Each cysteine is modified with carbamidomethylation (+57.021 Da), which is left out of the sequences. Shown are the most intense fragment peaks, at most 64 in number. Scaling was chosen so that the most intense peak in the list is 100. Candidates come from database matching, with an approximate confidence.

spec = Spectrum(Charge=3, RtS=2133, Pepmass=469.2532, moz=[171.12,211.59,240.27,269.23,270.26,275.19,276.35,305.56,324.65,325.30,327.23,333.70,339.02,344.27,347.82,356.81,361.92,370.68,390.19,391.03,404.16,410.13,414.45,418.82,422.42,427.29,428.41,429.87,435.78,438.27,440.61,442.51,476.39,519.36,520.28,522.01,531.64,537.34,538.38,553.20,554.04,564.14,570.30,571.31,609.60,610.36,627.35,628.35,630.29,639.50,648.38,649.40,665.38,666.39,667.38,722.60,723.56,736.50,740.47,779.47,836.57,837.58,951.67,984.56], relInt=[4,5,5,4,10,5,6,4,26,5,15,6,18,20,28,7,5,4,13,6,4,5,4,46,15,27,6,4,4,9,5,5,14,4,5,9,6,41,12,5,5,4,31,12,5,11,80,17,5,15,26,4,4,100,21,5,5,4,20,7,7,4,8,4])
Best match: RLGQN(+0.98)GIEDFKK
Confidence: 99%
Mods: deamidation on N5 | Formula: C61H100N18O20 | Theoretical neutral mass: 1404.7361 Da | Explained intensity: 68% | Bonds covered: 9 of 11 | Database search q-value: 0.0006 | Stretches of unproven order: R1-L2
Marked peaks: 269.23 = y4++; 270.26 = b2+; 275.19 = y2+; 327.23 = b3+; 333.70 = y5++; 390.19 = y6++; 418.82 = y7++; 422.42 = y3+; 427.29 = a4+; 438.27 = b4-NH3+; 476.39 = y8++; 519.36 = y4-H2O+; 520.28 = y4-NH3+; 537.34 = y4+; 538.38 = y4+ 13C; 570.30 = b5+; 571.31 = b5+ 13C; 610.36 = b6-NH3+; 627.35 = b6+; 628.35 = b6+ 13C; 648.38 = y5-H2O+; 666.39 = y5+; 667.38 = y5+ 13C; 740.47 = b7+; 779.47 = y6+; 836.57 = y7+; 837.58 = y7+ 13C; 984.56 = b9+

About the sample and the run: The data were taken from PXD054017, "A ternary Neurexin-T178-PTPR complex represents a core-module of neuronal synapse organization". The study's record names Mus musculus and Rattus norvegicus. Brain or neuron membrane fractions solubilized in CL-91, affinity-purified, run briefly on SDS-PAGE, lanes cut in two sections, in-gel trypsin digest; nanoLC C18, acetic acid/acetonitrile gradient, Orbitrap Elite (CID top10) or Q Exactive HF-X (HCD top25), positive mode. Recorded for this sample: material: brain membrane fraction; treatment: affinity purification with anti-XKR6; method: Orbitrap Elite, CID top10. Protease: trypsin. Fragmentation type: CID. Fragments were measured at unit resolution, so match them within 0.5 m/z.